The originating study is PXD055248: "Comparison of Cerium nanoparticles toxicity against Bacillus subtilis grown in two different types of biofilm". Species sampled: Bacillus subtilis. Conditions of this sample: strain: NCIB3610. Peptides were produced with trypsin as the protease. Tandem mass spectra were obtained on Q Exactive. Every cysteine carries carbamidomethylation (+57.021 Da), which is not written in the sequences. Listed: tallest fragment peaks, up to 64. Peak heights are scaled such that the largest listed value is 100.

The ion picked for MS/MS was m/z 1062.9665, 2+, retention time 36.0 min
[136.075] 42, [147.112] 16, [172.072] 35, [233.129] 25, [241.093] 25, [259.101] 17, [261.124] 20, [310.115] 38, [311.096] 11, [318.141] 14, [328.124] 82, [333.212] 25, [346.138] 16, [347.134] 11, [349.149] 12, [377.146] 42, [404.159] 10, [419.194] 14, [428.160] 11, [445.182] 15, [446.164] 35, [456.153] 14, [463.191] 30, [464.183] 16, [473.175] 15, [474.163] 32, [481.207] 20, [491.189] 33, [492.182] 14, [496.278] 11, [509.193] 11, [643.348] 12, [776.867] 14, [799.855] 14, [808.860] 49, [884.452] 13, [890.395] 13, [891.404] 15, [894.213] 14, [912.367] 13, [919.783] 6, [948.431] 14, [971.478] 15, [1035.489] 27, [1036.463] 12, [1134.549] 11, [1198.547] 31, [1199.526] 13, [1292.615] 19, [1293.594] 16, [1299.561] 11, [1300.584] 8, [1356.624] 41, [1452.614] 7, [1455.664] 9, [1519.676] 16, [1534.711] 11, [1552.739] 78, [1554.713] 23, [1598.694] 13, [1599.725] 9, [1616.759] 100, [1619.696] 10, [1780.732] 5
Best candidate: NGSSYPYGTYSGTM(+15.99)FYSVK
Match confidence: 99%
Molecular formula: C96H133N21O32S
Precursor error: +1.8 ppm
Share of listed intensity explained: 66%
Bonds covered: 13 of 18
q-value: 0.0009
From protein: Extracellular metalloprotease (mpr, P39790)
What each peak is:
Imm-Y	136.075
y1	147.112
b2	172.072
YP-28 internal	233.129
b3-18	241.093
b3	259.101
YP internal	261.124
a4	318.141
b4-18	328.124
y3	333.212
b4	346.138
PYGT internal	419.194
a5	481.207
b5-18	491.189
b5-17	492.182
y4	496.278
b5	509.193
y5	643.348
y14-64^2	776.867
y14-18^2	799.855
y14^2	808.860
y8-64	884.452
y15^2	890.395
y8	948.431
y9-64	971.478
y9	1035.489
y10-64	1134.549
y10	1198.547
y12-64	1292.615
y12	1356.624
y13	1519.676
y14-64	1552.739
y14-18	1598.694
y14-17	1599.725
y14	1616.759